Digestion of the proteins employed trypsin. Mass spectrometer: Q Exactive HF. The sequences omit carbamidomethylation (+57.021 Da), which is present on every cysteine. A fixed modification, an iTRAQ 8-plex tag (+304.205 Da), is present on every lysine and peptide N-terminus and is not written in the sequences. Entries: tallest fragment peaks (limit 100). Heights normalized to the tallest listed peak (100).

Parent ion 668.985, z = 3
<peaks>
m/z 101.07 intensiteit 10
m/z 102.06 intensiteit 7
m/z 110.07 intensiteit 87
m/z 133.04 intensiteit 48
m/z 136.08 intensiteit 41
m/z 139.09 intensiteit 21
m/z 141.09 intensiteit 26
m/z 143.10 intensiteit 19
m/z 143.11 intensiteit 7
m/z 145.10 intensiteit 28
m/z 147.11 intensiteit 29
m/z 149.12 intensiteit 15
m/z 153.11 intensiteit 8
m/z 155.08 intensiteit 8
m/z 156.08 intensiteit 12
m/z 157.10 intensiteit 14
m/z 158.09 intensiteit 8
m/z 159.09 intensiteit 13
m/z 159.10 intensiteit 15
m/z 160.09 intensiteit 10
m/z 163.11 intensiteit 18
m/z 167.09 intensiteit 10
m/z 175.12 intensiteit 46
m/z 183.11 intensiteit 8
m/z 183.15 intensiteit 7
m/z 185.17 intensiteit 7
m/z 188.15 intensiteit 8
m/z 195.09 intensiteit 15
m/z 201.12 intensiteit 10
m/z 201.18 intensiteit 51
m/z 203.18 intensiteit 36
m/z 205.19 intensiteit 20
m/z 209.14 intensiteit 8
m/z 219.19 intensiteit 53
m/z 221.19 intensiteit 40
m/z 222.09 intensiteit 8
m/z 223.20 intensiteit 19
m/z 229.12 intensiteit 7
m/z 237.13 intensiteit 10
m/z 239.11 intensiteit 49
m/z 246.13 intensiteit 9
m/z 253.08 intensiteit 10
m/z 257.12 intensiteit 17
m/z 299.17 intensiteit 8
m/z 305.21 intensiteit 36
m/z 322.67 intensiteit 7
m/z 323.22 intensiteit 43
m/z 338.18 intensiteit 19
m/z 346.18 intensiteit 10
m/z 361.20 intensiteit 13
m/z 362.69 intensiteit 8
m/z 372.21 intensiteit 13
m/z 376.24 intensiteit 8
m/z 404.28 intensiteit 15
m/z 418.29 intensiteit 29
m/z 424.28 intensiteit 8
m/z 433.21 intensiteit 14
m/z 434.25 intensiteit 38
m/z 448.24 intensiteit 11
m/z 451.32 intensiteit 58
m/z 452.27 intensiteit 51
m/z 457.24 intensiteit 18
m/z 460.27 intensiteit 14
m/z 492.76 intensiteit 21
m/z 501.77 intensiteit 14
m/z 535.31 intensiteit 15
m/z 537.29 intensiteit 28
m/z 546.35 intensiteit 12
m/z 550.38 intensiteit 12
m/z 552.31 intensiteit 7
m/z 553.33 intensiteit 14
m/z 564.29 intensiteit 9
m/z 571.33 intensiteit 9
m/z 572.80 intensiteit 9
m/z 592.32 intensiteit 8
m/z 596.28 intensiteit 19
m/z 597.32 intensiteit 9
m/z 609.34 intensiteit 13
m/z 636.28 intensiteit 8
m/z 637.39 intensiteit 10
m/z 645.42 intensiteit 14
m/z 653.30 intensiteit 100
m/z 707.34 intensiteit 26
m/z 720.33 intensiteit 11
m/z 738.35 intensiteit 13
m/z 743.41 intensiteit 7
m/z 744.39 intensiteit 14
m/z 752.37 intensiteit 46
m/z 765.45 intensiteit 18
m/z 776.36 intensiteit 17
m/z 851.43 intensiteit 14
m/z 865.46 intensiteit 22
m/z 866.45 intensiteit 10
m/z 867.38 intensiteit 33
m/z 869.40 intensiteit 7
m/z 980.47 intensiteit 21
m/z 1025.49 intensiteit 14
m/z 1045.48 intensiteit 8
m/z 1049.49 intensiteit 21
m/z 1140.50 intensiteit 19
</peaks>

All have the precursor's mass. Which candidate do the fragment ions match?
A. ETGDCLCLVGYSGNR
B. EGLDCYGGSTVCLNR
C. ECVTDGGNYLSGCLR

A = ETGDCLCLVGYSGNR. Matches among the b and y ions: 15 for A, 2 for B and 3 for C.

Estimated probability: 99%
Peaks accounted for: 175.12 y1, 346.18 y3, 433.21 y4, 596.28 y5, 653.30 y6, 752.37 y7, 865.46 y8, 1025.49 y9, 434.25 b1, 535.31 b2, 592.32 b3, 707.34 b4, 867.38 b5, 980.47 b6, 1140.50 b7, 158.09 y1-NH3, 636.28 y6-NH3, 102.06 immonium E, 133.04 immonium C(cam), 136.08 immonium Y